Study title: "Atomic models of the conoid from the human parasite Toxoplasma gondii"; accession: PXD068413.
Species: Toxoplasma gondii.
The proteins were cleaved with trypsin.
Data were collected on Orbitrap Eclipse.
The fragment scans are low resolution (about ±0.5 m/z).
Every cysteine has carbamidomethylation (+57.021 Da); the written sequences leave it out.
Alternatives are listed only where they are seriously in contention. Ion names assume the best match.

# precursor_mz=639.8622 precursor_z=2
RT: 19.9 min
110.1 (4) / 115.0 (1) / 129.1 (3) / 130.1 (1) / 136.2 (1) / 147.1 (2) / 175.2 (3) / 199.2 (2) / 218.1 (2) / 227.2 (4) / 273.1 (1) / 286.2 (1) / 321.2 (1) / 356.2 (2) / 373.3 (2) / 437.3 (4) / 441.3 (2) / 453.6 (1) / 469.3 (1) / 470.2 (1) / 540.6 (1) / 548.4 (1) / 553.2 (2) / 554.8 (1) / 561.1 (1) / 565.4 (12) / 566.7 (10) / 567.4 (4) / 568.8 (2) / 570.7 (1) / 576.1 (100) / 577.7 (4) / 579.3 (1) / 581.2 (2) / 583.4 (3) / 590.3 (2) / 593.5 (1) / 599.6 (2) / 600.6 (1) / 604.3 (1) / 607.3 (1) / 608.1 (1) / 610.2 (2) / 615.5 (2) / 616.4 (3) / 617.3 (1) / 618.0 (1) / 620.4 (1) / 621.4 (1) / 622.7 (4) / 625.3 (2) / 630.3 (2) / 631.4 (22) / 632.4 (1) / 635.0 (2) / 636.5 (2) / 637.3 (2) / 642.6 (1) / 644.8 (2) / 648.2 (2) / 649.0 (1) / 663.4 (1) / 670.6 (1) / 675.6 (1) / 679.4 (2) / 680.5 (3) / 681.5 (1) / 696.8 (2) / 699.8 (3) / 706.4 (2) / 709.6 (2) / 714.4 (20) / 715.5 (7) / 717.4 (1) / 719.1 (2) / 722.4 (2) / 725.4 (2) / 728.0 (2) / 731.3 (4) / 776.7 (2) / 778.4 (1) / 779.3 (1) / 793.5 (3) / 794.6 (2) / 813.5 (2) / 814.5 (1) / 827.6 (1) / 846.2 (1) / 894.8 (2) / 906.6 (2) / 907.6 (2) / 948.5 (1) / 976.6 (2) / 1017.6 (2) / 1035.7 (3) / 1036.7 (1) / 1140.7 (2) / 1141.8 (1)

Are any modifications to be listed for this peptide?
None to report.

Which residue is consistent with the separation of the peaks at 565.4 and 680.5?
Observed difference: 115.1. Matching residue: aspartate (D). Residue mass: 115.0.

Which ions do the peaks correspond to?
129.1 y1-H2O, 227.2 b2-NH3, 565.4 y4, 566.7 b9++, 680.5 y5, 681.5 y5 M+1, 714.4 b6, 715.5 b6 M+1, 793.5 y6, 794.6 y6 M+1, 813.5 b7, 814.5 b7 M+1, 976.6 b8, 1035.7 y8, 1036.7 y8 M+1

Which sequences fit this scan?
SREIIDVYRK (0.99)

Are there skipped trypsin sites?
Yes; the enzyme missed 2, after R2 and R9.